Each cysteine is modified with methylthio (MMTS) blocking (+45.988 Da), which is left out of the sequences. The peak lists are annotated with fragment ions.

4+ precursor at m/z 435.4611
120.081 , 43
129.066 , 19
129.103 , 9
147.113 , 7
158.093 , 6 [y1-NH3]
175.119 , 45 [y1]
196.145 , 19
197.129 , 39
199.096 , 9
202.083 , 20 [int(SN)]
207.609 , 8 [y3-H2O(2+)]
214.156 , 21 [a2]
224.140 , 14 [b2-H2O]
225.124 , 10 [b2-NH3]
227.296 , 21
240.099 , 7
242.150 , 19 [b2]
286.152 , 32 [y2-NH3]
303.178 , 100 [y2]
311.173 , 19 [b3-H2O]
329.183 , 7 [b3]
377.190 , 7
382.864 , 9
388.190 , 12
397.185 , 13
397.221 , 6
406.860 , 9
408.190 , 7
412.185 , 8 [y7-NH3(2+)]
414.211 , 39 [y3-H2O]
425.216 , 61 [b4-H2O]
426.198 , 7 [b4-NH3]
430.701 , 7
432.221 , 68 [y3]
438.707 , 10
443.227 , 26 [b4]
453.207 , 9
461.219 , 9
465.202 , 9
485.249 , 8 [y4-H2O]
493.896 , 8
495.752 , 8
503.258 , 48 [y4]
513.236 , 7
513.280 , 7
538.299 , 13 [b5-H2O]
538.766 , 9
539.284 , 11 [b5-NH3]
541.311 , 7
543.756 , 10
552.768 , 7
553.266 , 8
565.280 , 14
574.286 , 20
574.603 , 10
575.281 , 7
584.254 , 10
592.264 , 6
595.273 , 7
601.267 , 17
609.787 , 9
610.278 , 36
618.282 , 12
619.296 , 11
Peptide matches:
- QISNLQQSISDAEQR with a sodium ion in place of a proton (+21.982 Da) (unlocalised) (good, 90%)
Organism: Homo sapiens

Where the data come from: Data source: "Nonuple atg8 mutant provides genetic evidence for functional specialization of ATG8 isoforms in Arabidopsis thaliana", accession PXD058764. Biological source: Arabidopsis thaliana. Sample details: strain: Col-0; material: seedlings, 7-day-old; extract: streptavidin pull-down of biotinylated proteins, on-bead trypsin digest. Proteins were proteolysed with trypsin. These are HCD spectra acquired on Orbitrap Exploris 480.